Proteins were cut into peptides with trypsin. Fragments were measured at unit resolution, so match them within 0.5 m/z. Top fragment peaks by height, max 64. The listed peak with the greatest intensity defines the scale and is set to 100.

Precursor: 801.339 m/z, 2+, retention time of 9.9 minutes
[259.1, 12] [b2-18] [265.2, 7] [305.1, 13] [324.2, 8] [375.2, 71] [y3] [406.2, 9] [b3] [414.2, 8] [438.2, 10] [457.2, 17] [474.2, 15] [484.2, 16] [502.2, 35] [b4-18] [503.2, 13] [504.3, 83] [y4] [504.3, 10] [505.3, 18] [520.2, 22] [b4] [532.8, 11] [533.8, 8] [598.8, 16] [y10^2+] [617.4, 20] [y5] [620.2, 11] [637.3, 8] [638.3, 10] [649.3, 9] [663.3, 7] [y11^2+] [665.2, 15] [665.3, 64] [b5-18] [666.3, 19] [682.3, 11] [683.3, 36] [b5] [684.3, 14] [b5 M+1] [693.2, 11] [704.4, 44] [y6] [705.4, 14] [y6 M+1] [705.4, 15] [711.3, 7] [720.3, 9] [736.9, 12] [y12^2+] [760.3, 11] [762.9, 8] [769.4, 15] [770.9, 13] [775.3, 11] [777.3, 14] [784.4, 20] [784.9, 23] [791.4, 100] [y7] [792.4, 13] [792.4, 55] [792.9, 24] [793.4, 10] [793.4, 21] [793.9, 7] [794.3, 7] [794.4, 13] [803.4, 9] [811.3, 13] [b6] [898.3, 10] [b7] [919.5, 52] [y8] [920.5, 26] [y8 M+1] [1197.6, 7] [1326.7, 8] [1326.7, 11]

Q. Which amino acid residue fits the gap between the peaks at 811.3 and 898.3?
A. They sit 87.0 apart, and that matches serine (S) (residue mass 87.0).

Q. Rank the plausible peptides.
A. EM(ox)ENYQSSIEAER
ID confidence: 99%

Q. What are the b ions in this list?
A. b3, b4, b5, b6 and b7.

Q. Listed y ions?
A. y3, y4, y5, y6, y7, y8, y10, y11 and y12.

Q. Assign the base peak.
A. The m/z 791.4 peak is y7, meaning the last 7 residues (SSIEAER), charge 1+.

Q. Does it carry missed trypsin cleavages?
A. None were missed.